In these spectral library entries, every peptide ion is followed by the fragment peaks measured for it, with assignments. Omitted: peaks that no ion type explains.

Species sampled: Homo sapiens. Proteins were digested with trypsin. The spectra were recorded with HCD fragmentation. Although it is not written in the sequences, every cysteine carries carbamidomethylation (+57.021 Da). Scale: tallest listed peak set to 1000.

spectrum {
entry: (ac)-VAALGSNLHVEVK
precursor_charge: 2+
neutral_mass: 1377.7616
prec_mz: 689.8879
110.072 ... 126 immonium H
114.092 ... 159 a1
129.103 ... 285 y1-H2O
130.087 ... 139 y1-NH3
142.087 ... 144 b1
147.114 ... 189 y1
213.124 ... 1000 b2
246.182 ... 140 y2
284.161 ... 641 b3
357.217 ... 50 y3-H2O
397.245 ... 49 b4
474.294 ... 36 y4
608.317 ... 39 b12-NH3 2+
611.355 ... 52 y5
982.525 ... 265 y9
1095.617 ... 115 y10
}
Confidence in the match: very high, 99%